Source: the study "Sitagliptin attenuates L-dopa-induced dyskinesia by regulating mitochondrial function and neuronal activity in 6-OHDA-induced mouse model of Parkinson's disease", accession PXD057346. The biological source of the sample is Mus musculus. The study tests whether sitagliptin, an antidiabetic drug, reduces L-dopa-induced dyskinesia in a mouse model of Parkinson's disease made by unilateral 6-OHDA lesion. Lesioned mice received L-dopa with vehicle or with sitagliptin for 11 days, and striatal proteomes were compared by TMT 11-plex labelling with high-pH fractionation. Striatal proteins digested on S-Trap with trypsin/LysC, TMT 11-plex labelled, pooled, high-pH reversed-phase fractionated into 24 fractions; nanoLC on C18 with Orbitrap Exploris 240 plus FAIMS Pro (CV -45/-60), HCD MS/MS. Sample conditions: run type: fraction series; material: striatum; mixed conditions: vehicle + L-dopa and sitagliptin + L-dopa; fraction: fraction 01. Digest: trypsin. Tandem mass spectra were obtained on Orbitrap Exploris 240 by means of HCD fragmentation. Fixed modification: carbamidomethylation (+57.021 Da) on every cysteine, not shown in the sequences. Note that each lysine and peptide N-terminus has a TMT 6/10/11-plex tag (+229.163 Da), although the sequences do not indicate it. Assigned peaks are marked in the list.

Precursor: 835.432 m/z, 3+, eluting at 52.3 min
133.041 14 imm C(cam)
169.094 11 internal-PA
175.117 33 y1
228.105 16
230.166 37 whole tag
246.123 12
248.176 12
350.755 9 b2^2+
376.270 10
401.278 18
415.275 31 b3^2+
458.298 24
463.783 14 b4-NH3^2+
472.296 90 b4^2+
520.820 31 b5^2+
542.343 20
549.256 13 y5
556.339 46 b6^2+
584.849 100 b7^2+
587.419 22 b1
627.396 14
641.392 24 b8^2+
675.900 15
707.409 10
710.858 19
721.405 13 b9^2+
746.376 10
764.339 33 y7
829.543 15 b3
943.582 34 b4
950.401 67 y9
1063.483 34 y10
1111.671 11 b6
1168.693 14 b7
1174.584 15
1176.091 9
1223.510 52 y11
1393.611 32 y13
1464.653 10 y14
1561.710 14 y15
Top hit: KLENPAGICLGESQGTSER
Reliability: 99%
PTMs: only the fixed ones
Explained intensity: 80%
Bond coverage: 13 of 18
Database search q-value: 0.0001
Source protein: Ubiquitin carboxyl-terminal hydrolase 34 (Usp34, Q6ZQ93)
Residues: 672-690
Species: Mus musculus
Stretches of unproven order: G11-E12, S13-Q14, G15-E18